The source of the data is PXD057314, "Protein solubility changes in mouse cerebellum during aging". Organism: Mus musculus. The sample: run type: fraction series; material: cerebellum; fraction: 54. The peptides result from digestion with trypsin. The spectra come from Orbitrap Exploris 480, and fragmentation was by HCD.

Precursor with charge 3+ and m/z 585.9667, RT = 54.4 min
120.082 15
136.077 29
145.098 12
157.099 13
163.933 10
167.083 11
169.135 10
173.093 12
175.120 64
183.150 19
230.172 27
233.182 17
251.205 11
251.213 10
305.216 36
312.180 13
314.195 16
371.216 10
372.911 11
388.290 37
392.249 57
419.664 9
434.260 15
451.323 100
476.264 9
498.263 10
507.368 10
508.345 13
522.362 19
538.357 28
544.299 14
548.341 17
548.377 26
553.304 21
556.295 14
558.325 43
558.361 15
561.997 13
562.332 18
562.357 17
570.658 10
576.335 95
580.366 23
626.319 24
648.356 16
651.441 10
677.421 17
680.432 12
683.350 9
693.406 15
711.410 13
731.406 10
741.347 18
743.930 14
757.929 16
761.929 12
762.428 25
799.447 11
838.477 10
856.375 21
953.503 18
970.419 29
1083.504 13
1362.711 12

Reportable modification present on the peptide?
Yep: a TMTpro tag on the N-terminus.

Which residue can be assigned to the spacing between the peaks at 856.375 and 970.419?
gap=114.044; residue=asparagine (N); residue mass=114.043

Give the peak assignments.
175.120	y1
305.216	intact tag
312.180	y2
392.249	b1
498.263	y3
548.341	a3
558.325	b3-H2O
576.335	b3
626.319	y4
741.347	y5
856.375	y6
970.419	y7
1083.504	y8

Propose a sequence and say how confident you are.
{"(tmtpro)-SPSPLNDDQWHR": "99%"}